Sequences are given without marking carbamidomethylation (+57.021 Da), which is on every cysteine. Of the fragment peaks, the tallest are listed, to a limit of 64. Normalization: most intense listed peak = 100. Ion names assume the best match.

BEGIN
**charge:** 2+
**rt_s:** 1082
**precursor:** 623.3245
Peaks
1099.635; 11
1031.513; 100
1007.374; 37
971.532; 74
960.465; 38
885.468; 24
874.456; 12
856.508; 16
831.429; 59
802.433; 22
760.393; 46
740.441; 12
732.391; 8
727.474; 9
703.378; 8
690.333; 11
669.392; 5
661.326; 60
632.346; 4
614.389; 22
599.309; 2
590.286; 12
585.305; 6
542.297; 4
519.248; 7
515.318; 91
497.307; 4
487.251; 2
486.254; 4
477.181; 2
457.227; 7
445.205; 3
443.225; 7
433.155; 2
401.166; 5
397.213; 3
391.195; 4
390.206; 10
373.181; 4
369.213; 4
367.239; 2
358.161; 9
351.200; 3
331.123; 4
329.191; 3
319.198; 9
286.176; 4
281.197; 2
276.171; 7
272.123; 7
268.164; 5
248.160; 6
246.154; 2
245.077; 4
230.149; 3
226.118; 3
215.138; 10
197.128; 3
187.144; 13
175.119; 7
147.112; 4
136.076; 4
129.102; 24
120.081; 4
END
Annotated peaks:
- 175.119: y1
- 246.154: y2
- 390.206: y4
- 519.248: y5
- 590.286: y6
- 661.326: y7
- 760.393: y8
- 831.429: y9
- 960.465: y10
- 1031.513: y11
- 215.138: b2
- 286.176: b3
- 486.254: b5
- 373.181: y4-NH3
- 197.128: b2-H2O
- 268.164: b3-H2O
- 397.213: b4-H2O
- 187.144: a2
- 272.123: int. AEA
Call: TLAEAVAAEGSAR
Posterior probability: 0.99
Mods: none | Error: -1.3 ppm | Explained intensity: 44% | Bond coverage: 10 of 12 | Protein's organism: Chlamydomonas reinhardtii | Observed mass: 1244.634 Da

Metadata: The sample was sourced from Chlamydomonas reinhardtii. Enzymatic digestion was performed using trypsin. Spectra were acquired on Q Exactive HF.